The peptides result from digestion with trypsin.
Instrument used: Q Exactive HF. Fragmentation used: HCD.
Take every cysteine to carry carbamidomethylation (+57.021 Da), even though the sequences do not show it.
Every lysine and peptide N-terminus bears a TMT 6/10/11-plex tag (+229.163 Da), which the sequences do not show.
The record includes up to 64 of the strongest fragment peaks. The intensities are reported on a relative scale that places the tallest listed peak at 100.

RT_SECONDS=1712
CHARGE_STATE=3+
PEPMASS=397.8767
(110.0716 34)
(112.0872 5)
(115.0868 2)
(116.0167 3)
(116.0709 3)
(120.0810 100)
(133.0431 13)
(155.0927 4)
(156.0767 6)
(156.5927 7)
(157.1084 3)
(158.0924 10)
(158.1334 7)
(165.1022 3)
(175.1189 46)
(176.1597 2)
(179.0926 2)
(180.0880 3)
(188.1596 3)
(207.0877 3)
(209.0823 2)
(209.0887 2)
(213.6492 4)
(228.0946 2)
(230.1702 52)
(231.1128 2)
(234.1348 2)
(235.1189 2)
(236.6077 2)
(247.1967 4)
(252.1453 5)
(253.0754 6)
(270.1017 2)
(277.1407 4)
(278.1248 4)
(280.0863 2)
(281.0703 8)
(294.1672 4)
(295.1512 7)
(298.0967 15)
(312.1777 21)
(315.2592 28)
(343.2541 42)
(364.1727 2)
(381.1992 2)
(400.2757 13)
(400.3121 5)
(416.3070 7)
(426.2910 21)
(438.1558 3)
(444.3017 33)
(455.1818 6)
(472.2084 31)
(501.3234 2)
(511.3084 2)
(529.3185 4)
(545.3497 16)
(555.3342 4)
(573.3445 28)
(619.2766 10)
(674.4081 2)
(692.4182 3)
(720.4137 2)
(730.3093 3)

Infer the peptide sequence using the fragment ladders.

In neutral form, the 3+ precursor at m/z 397.8767 has a mass of 1190.608 Da.

From the C-terminus, the y series, with water plus one proton (19.018) as its origin:
y1 175.1189: +156.1011 = R
y2 312.1777: +137.0588 = H
y3 472.2084: +160.0307 = C(+57.02)
y4 619.2766: +147.0682 = F
Delta mass, final y ion to intact peptide (MH+): 572.34 = a gap that this step does not resolve

b ions in order from the N-terminus, measured from a proton (1.007):
b1 343.2541: +342.2468 = L/I with the terminal +229.16
b2 444.3017: +101.0476 = T
b3 573.3445: +129.0428 = E
b4 720.4137: +147.0692 = F
From the last b ion up to MH+ less water: 453.19 = a gap that this step does not resolve

The peptide comes out as ITEFCHR, calculated mass 1190.607 Da. Note that the steps do not separate L from I.

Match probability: 99%
What each peak is:
ion	m/z
y1	175.1189
y2	312.1777
y2++	156.5927
y3	472.2084
y3++	236.6077
y4	619.2766
b1	343.2541
b2	444.3017
b3	573.3445
b4	720.4137
y1-H2O	157.1084
y1-NH3	158.0924
y2-H2O	294.1672
y2-NH3	295.1512
y3-NH3	455.1818
y3-NH3++	228.0946
y5-H2O	730.3093
b2-H2O	426.2910
b3-H2O	555.3342
a1	315.2592
a2	416.3070
a3	545.3497
a4	692.4182
int(CH-CO)	270.1017
int(CH)	298.0967
immonium H	110.0716
immonium R-NH3	112.0872
immonium F	120.0810
immonium C(cam)	133.0431
whole tag	230.1702